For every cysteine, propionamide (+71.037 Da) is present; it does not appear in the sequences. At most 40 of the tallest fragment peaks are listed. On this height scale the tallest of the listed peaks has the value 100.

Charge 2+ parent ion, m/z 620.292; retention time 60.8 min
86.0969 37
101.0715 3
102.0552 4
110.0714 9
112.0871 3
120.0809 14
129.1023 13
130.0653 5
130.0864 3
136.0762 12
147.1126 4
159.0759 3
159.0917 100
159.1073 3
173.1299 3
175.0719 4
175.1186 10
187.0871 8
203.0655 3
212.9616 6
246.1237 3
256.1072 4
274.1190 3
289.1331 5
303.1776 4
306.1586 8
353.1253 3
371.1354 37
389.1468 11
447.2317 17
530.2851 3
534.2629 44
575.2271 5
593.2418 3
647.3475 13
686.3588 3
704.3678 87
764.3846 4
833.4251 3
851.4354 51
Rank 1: N[Deamidated]SWFGISGSQR, confident
Modifications: deamidation on N1; Intensity explained: 83%; Bonds covered: 8 of 10; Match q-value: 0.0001; From protein: Serine protease HTRA2, mitochondrial (HTRA2, A0JNK3); Residues: 349-359; Species: Bos taurus
Fragment matches: {"86.0969": "immonium L/I", "101.0715": "immonium Q", "112.0871": "immonium R-NH3", "120.0809": "immonium F", "159.0917": "immonium W", "175.0719": "a2", "175.1186": "y1", "203.0655": "b2", "246.1237": "internal SW-CO", "256.1072": "internal SW-H2O", "274.1190": "internal SW", "303.1776": "y2", "371.1354": "b3-H2O", "389.1468": "b3", "447.2317": "y4", "534.2629": "y5", "575.2271": "b5-H2O", "593.2418": "b5", "647.3475": "y6", "686.3588": "y7-H2O", "704.3678": "y7", "833.4251": "y8-H2O", "851.4354": "y8"}

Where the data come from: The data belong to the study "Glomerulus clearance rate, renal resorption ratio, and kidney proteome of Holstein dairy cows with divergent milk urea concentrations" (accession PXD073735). Species of origin: Bos taurus. Proteins were digested with trypsin. Mass spectrometer used: Q Exactive HF.